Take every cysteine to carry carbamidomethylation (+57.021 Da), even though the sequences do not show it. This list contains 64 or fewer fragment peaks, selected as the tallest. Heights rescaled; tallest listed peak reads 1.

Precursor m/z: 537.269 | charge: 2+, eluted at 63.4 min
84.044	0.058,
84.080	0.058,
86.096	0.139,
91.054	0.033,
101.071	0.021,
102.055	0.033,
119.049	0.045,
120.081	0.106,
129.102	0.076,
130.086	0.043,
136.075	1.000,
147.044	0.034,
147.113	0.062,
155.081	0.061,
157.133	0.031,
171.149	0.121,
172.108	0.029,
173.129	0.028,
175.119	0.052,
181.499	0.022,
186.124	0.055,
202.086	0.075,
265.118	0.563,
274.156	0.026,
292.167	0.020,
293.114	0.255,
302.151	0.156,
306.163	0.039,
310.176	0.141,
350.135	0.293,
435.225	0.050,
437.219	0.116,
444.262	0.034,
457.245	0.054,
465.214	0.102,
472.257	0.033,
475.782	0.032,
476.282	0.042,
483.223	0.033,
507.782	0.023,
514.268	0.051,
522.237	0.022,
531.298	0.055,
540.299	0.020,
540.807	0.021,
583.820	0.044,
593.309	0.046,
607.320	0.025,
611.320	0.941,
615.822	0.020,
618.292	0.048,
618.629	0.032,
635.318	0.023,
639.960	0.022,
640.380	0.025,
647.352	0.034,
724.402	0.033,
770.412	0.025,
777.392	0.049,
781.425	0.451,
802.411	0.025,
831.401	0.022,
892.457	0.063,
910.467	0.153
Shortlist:
- YEGLPGFYK	almost certain, 99%
Modified residues: none
Formula: C53H72N10O14
Calculated mass: 1072.5229 Da
Share of listed intensity explained: 77%
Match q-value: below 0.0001
Measured neutral mass: 1072.523 Da
Ion assignments: 84.04 (imm(E-H2O)), 84.08 (imm(K-NH3)), 86.10 (imm(L/I)), 102.06 (imm(E)), 120.08 (imm(F)), 129.10 (y1-H2O), 130.09 (y1-NH3), 136.08 (imm(Y)), 147.11 (y1), 155.08 (int. PG), 265.12 (a2), 292.17 (y2-H2O), 293.11 (b2), 302.15 (int. PGF), 306.16 (y5^2+), 310.18 (y2), 350.14 (b3), 457.25 (y3), 465.21 (int. PGFY), 514.27 (y4), 611.32 (y5), 724.40 (y6), 781.43 (y7), 892.46 (y8-H2O), 910.47 (y8)

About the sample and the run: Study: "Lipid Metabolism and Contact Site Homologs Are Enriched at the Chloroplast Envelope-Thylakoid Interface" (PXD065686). Sample from Lathyrus oleraceus. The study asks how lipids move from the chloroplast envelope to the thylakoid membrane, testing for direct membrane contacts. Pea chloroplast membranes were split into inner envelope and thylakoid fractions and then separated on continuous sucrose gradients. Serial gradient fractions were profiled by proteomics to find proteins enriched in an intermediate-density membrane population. The sample: material: chloroplast membrane fraction; extract: sucrose gradient membrane fraction, in-gel tryptic digest. Protease: trypsin. Data acquired on Orbitrap Eclipse.